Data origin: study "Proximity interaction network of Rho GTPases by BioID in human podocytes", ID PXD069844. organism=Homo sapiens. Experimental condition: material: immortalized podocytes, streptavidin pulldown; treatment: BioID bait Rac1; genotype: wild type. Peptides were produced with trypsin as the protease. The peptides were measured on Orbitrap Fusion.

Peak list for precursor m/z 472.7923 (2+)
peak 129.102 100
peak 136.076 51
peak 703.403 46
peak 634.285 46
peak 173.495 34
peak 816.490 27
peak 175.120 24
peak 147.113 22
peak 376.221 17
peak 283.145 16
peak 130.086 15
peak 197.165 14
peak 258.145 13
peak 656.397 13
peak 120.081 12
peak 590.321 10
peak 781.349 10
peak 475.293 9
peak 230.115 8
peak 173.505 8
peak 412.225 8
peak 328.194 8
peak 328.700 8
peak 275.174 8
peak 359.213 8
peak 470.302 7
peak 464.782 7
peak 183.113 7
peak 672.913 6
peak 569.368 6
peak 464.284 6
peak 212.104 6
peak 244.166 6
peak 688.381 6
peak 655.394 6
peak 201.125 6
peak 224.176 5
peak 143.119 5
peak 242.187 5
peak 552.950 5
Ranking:
  KLLDVTQK [0.99]
Modifications: none
Molecular formula: C42H77N11O13
Calculated monoisotopic mass: 943.5702 Da
Precursor error: -0.2 ppm
Matched intensity: 49%
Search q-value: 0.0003
Protein match: Uveal autoantigen with coiled-coil domains and ankyrin repeats (UACA, Q9BZF9)
Residues: 767-774
Measured neutral mass: 943.570 Da
Stretches of unproven order: none
Assigned peaks:
129.10: y1-18
703.40: y6
816.49: y7
147.11: y1
376.22: y3
130.09: y1-17
258.15: y2-17
590.32: y5
475.29: y4
275.17: y2
470.30: b4
464.78: prec-17^2+ iso1
569.37: b5
464.28: prec-17^2+
224.18: b2-18
242.19: b2